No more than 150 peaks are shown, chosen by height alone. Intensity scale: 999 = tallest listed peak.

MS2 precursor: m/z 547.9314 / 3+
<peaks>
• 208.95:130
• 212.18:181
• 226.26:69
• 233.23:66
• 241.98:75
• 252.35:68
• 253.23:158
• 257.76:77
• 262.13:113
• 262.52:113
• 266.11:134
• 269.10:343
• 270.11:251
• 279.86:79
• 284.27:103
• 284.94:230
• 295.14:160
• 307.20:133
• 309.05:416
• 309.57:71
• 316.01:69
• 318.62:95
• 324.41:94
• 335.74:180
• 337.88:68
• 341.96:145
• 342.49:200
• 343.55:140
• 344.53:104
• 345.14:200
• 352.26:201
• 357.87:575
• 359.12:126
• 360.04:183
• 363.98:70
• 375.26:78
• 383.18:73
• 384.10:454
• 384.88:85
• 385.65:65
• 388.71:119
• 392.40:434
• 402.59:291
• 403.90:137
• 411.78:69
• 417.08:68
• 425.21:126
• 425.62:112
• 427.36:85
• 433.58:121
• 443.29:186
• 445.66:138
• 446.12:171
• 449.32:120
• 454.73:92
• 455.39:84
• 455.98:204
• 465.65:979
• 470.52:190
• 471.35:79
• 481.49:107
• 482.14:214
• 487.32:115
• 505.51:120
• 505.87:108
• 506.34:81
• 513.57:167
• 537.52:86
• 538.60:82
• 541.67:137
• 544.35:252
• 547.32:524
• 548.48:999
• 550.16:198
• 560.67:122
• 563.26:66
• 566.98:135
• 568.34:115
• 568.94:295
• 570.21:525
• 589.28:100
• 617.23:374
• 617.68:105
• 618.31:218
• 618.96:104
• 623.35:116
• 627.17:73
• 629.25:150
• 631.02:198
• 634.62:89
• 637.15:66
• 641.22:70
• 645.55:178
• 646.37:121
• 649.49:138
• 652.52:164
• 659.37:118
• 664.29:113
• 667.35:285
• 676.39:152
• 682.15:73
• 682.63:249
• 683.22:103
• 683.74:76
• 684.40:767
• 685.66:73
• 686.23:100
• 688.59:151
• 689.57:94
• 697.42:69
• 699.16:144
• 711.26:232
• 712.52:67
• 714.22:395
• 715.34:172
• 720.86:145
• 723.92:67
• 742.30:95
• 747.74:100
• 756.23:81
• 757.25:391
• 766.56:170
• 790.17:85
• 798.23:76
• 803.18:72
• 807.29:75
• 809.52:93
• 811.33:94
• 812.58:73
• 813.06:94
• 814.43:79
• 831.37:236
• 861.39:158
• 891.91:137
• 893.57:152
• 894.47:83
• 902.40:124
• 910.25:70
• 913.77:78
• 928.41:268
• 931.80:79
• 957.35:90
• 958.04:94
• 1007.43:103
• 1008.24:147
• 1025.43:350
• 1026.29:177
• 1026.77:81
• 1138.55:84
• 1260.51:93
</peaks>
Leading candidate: FGFHQPPFNSVDHL [0.99]
Modifications: none
Chemical formula: C78H104N20O20
Calculated mass: 1640.7736 Da
Error: -0.7 ppm
Share of listed intensity explained: 21%
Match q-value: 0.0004
Neutral mass: 1640.772 Da
Specificity: one end was not made by the enzyme
Stretches of unproven order: F1-Q5, H13-L14
Ions assigned: 241.98: y(4)++, 269.10: y(2), 309.05: b(5)++, 357.87: b(6)++, 384.10: y(3), 570.21: y(5), 617.23: b(5), 684.40: y(6), 714.22: b(6), 715.34: b(6) isotope, 811.33: b(7), 831.37: y(7), 928.41: y(8), 1025.43: y(9), 1026.29: y(9) isotope

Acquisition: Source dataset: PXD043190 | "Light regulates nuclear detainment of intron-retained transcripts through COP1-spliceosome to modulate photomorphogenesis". Taxon: Arabidopsis thaliana. Protein cleavage by trypsin. MS2 spectra: HCD, acquired on Orbitrap Fusion. MS2 resolution: low (0.5 m/z tolerance).